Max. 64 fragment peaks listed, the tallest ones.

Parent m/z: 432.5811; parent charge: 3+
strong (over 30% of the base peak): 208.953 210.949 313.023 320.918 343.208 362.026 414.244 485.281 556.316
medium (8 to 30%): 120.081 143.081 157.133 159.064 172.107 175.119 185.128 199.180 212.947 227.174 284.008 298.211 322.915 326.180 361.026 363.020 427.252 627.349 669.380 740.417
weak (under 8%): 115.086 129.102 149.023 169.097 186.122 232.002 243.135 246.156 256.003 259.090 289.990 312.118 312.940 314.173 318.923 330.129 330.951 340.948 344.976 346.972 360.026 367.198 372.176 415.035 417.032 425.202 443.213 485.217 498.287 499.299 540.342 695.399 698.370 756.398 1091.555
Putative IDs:
1) LLALEEAAAAPAR	secure
Theoretical neutral mass: 1294.7245 Da; Mass error: -2.3 ppm; Share of listed intensity explained: 55%; Backbone bonds with an ion: 10 of 12; Measured neutral mass: 1294.721 Da; Order not shown by the fragments: L4-E5
Annotated peaks: int(AA-CO) (115.086) | int(AA) (143.081) | int(LA-CO) (157.133) | int(AP) (169.097) | y3++ (172.107) | y1 (175.119) | int(LA) (185.128) | a2 (199.180) | b2 (227.174) | int(LE) (243.135) | y2 (246.156) | int(EE) (259.090) | b3 (298.211) | int(EEA-H2O) (312.118) | int(ALE) (314.173) | y3-NH3 (326.180) | int(EEA) (330.129) | y3 (343.208) | int(LEE) (372.176) | y4 (414.244) | int(LALE) (427.252) | int(ALEE) (443.213) | y5 (485.281) | b5 (540.342) | y6 (556.316) | y7 (627.349) | b6 (669.380) | b7 (740.417) | y8 (756.398)

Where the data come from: Sample species: Homo sapiens. Protease for the digest: trypsin. MS2 fragmentation method: HCD.